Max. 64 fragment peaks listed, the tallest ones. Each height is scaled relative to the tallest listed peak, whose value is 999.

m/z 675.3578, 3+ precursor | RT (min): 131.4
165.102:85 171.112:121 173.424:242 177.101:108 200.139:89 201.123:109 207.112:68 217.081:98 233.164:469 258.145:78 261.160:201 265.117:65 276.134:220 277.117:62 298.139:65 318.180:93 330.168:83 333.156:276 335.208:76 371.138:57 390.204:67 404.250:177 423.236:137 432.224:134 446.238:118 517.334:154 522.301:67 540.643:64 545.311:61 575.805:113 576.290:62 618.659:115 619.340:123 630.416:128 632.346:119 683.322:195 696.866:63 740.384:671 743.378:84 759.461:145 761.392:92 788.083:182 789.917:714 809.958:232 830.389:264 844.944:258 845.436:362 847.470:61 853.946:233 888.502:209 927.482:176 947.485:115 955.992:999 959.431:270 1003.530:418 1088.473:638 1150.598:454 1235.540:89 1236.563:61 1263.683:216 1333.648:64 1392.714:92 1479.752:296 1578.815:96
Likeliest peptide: IGFQVSELFDEELLKEK [almost certain, 99%]
Elemental formula: C93H146N20O30
Calculated mass: 2023.0514 Da
Error: +0.1 ppm
Intensity explained: 71%
Neutral mass: 2023.052 Da
Stretches of unproven order: K15-K17
Fragment annotation:
* 171.112 = b2
* 217.081 = internal SE
* 233.164 = internal LF-CO
* 258.145 = y2-H2O
* 261.160 = internal LF
* 276.134 = internal FQ
* 318.180 = b3
* 330.168 = internal SEL
* 333.156 = internal GFQ
* 390.204 = internal ELF
* 404.250 = y3
* 432.224 = internal GFQV
* 446.238 = b4
* 517.334 = y4
* 545.311 = b5
* 575.805 = y9²⁺
* 618.659 = y15³⁺
* 630.416 = y5
* 632.346 = b6
* 696.866 = y11²⁺
* 740.384 = y12²⁺
* 743.378 = b7-H2O
* 759.461 = y6
* 761.392 = b7
* 789.917 = y13²⁺
* 844.944 = y14-H2O²⁺
* 845.436 = y14-NH3²⁺
* 853.946 = y14²⁺
* 888.502 = y7
* 927.482 = y15²⁺
* 947.485 = y16-NH3²⁺
* 955.992 = y16²⁺
* 1003.530 = y8
* 1150.598 = y9
* 1263.683 = y10
* 1392.714 = y11
* 1479.752 = y12
* 1578.815 = y13

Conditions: Recorded for this sample: material: cell lysate; treatment: vehicle (DMSO); time: 4 h. Peptides were generated by digestion with trypsin. Recorded on Orbitrap Fusion.